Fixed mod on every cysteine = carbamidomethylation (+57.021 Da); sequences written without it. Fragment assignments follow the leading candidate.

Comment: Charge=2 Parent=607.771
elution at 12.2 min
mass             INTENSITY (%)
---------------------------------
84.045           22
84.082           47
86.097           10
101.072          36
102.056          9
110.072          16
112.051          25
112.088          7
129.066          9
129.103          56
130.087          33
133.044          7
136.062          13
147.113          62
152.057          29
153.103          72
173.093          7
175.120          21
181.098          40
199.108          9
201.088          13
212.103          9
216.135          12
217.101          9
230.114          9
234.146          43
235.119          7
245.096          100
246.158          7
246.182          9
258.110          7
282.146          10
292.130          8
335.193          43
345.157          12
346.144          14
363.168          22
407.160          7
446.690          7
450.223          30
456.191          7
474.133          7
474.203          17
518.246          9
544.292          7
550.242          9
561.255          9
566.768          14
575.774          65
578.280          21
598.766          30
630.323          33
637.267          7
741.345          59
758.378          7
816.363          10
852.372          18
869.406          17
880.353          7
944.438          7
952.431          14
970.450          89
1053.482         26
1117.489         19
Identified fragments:
245.096	b2+
970.450	y8+
575.774	precursor-CH4SO++
147.113	y1+
741.345	y6+
129.103	y1-H2O+
84.082	Imm-K-NH3
335.193	y3+
234.146	y2+
181.098	b2-CH4SO+
101.072	Imm-Q
130.087	y1-NH3+
450.223	y4+
598.766	precursor-H2O++
1053.482	y9-CH4SO+
84.045	Imm-Q-NH3
578.280	y5+
1117.489	y9+
852.372	y7-NH3+
869.406	y7+
474.203	b4+
346.144	b3+
216.135	y2-H2O+
282.146	b3-CH4SO+
230.114	int TQ
550.242	y9-H2O++
217.101	a2+
212.103	int TQ-H2O
561.255	y5-NH3+
292.130	int QY
456.191	b4-H2O+
880.353	b7+
637.267	b5+
407.160	int YQD
Candidate sequences:
1) PM[Oxidation]TQYQDTSK, probability 99%
Modifications: oxidation on M2
Elemental formula: C50H79N13O20S
Share of listed intensity explained: 70%
Backbone bonds with an ion: 9 of 9
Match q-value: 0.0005
Taxon: Homo sapiens
Residues whose order the peaks leave open: none

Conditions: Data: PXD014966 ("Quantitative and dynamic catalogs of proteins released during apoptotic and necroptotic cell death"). Taxon: Homo sapiens. Urea denaturation and sonication, DTT reduction, iodoacetamide alkylation, LysC/trypsin overnight digestion, C18 StageTip cleanup; label-free LC-MS/MS on Orbitrap instruments. Sample details: time: 1 h; method: label-free. The peptides come from proteins digested with trypsin. The fragmentation method was HCD.